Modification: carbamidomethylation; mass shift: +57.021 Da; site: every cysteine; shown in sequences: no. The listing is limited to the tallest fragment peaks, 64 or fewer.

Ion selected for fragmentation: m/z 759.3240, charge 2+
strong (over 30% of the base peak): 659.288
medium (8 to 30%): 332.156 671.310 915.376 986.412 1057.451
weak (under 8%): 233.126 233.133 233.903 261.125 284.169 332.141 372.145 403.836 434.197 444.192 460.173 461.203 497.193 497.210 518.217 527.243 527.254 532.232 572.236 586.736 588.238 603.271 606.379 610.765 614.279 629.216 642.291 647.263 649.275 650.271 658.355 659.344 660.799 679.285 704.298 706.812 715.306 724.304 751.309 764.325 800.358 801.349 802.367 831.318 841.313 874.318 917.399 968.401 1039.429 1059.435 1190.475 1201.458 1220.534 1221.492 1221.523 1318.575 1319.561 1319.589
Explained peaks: 284.169 [y2+], 527.254 [y5+], 614.279 [y6+], 671.310 [y7+], 800.358 [y8+], 915.376 [y9+], 986.412 [y10+], 1057.451 [y11+], 1220.534 [y12+], 610.765 [y12++], 659.288 [y13++], 461.203 [b4+], 532.232 [b5+], 603.271 [b6+], 968.401 [y10-H2O+], 1039.429 [y11-H2O+], 650.271 [y13-H2O++], 715.306 [y14-NH3++], 647.263 [int. PYAADE]
Hits:
#1 AEPYAADEGSGEGHK (prob. 99%)
Modified residues: none
Formula: C63H92N18O26
Error: -6.3 ppm
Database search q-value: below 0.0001
Protein: Ubiquitin carboxyl-terminal hydrolase 47 (USP47, Q96K76)
Position in protein: 1036-1050
Organism: Homo sapiens
Precursor neutral mass: 1516.633 Da

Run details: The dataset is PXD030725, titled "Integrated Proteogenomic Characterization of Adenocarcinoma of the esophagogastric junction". Sample source (organism): Homo sapiens. Experimental condition: material: esophagogastric junction tissue. Enzymatic digestion was performed using trypsin. Recorded on autoflex.